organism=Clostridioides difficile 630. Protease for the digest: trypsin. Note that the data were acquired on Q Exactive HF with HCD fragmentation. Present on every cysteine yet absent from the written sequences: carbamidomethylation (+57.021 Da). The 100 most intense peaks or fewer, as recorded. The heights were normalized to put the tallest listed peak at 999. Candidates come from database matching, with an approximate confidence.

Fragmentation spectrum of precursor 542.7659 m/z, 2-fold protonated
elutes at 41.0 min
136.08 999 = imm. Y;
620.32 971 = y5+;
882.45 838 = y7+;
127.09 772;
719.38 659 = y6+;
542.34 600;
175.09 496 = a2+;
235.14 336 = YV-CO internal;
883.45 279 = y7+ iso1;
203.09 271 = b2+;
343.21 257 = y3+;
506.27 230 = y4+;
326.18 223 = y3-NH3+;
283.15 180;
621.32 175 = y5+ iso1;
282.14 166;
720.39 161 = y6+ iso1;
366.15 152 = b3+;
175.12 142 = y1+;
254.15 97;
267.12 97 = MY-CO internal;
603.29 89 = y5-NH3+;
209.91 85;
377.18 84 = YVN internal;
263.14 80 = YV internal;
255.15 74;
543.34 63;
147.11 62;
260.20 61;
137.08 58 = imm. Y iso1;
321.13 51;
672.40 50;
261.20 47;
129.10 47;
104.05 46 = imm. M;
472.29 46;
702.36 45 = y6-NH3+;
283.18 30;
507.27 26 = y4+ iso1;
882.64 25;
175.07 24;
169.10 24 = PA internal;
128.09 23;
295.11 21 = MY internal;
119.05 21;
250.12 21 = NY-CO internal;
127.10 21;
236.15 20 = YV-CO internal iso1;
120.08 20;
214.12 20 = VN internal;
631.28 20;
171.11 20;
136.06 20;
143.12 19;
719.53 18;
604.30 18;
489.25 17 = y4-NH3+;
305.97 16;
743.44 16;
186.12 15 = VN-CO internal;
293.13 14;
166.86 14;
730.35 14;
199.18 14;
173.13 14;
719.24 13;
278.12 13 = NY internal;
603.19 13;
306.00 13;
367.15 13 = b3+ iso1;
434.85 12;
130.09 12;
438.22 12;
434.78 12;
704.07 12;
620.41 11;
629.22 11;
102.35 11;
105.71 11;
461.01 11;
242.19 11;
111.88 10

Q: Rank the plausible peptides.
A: {"AMYVNYPAR": "99%"}

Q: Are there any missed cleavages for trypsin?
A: There are none.